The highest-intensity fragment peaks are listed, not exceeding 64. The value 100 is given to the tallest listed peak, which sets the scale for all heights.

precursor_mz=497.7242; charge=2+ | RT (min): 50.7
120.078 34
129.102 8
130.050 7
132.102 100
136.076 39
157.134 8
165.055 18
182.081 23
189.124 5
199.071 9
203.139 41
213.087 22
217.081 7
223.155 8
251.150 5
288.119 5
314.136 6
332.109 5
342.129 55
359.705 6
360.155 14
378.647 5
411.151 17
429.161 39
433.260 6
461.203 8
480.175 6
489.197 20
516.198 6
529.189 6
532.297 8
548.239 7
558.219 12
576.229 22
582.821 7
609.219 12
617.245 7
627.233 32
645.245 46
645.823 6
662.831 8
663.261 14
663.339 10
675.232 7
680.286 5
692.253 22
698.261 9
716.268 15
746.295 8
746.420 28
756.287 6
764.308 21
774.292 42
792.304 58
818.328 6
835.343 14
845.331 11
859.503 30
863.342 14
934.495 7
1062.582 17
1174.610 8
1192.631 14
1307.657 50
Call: FPDESSEAL 0.95
Modifications: none; Formula: C43H63N9O18; Theoretical neutral mass: 993.4291 Da; Precursor error: +4.8 ppm; Protein: Kynurenine formamidase (AFMID, Q63HM1); Protein positions: 80-88; Taxon: Homo sapiens; Observed mass: 993.434 Da; Residues whose order the peaks leave open: F1-D3
Fragment matches:
| m/z | ion |
|---|---|
| 132.102 | y1 |
| 203.139 | y2 |
| 288.119 | int(SEA) |
| 332.109 | int(DES) |
| 342.129 | int(PDE) |
| 360.155 | b3 |
| 429.161 | int(PDES) |
| 461.203 | a4 |
| 489.197 | b4 |
| 548.239 | a5 |
| 558.219 | b5-H2O |
| 576.229 | b5 |
| 645.245 | b6-H2O |
| 663.261 | b6 |
| 764.308 | a7 |
| 774.292 | b7-H2O |
| 792.304 | b7 |
| 835.343 | a8 |
| 845.331 | b8-H2O |
| 863.342 | b8 |

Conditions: The sample material stems from Homo sapiens. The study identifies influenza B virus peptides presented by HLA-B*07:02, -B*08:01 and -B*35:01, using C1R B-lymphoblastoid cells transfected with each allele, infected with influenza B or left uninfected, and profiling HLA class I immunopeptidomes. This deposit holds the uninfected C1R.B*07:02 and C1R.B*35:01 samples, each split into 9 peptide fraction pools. There was no protease digestion in this experiment. Source instrument: Q Exactive.